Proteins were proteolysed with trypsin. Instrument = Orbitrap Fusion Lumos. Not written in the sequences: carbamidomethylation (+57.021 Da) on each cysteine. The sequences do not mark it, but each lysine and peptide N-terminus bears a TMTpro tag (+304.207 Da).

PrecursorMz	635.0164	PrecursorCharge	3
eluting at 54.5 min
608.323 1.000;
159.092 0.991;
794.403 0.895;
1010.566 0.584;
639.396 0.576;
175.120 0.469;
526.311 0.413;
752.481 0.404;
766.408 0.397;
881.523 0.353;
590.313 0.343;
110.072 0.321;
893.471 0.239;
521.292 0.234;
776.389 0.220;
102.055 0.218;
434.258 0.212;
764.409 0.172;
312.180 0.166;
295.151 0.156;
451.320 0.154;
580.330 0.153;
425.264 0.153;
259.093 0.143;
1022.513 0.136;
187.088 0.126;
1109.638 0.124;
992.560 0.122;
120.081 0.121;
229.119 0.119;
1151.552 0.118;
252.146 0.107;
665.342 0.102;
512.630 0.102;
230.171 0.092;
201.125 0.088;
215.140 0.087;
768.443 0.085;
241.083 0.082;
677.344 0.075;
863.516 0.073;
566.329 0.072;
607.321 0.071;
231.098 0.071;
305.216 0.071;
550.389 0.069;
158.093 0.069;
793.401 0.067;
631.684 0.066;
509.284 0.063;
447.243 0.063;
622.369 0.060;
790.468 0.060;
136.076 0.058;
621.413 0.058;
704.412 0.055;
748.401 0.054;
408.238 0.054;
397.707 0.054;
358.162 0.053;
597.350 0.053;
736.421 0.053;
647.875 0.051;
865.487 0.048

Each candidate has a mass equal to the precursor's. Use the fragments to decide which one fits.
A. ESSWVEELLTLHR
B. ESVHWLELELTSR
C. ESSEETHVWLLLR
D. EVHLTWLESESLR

Candidate A.

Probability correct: 99%
Fragment ions: b(3) at 608.32, imm(W) at 159.09, b(4) at 794.40, y(8) at 1010.57, y(5) at 639.40, y(1) at 175.12, y(4) at 526.31, y(6) at 752.48, a(4) at 766.41, y(7) at 881.52, b(3)-H2O at 590.31, imm(H) at 110.07, b(5) at 893.47, b(2) at 521.29, b(4)-H2O at 776.39, imm(E) at 102.06, b(1) at 434.26, y(2) at 312.18, y(2)-NH3 at 295.15, a(3) at 580.33, y(3) at 425.26, int(EE) at 259.09, b(6) at 1022.51, y(9) at 1109.64, y(8)-H2O at 992.56, int(VE) at 229.12, b(7) at 1151.55, int(VE-CO) at 201.13, int(LT) at 215.14, int(EE-H2O) at 241.08, y(7)-H2O at 863.52, int(EE-CO) at 231.10, whole tag at 305.22, y(1)-NH3 at 158.09, y(4)-NH3 at 509.28, y(5)-NH3 at 622.37, y(3)-NH3 at 408.24, int(VEE) at 358.16